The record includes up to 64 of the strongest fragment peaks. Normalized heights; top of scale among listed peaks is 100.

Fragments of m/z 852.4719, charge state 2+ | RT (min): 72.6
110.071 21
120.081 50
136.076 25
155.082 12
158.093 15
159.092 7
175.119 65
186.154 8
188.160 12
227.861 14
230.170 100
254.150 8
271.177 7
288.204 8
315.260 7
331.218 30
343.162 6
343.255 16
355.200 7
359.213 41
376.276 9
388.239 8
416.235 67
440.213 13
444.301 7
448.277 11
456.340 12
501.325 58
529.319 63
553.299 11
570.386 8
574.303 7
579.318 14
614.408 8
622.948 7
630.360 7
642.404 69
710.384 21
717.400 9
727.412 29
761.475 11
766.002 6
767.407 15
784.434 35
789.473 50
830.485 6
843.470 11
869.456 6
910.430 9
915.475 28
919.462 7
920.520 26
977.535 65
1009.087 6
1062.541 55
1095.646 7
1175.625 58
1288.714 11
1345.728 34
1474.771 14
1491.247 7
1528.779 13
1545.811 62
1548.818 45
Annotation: 175.119 is y1 +R, 288.204 is y2 +I, 630.360 is y6, 727.412 is y7 +P, 784.434 is y8 +G, 915.475 is y9 +M, 1062.541 is y10 +F, 1175.625 is y11 +I, 1288.714 is y12 +I, 359.213 is b1 +[TMT6plex]-E, 416.235 is b2 +G, 529.319 is b3 +I, 642.404 is b4 +I, 789.473 is b5 +F, 920.520 is b6 +M, 977.535 is b7 +G, 158.093 is y1-NH3, 271.177 is y2-NH3, 710.384 is y7-NH3, 767.407 is y8-NH3, 331.218 is a1, 388.239 is a2, 501.325 is a3, 614.408 is a4, 761.475 is a5, 843.470 is parent-H2O++, 155.082 is internal-GP, 343.162 is internal-PSSA, 440.213 is internal-PPSSA, 553.299 is internal-PPSSAI, 120.081 is imm(F), 230.170 is whole tag
First choice: [TMT6plex]-EGIIFMGPPSSAIR
Assignment confidence: confident
Next best: none found
Mods: a TMT 6/10/11-plex tag on the N-terminus
Formula: C74[13C]4H127N18[15N]O21S
Share of listed intensity explained: 71%
Backbone bonds with an ion: 10 of 13
Protein: GM14617p (Mccc1, Q9V9T5)
Measured neutral mass: 1702.929 Da

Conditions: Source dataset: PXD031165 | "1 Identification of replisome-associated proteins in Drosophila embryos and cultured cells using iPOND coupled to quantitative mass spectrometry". The analysed material came from Drosophila melanogaster. Experimental condition: extract: iPOND streptavidin pull-down of EdU-labelled nascent chromatin; multiplexed conditions: EdU pulse and thymidine chase replicates. Enzyme used for proteolysis: trypsin. Which fragmentation method? HCD.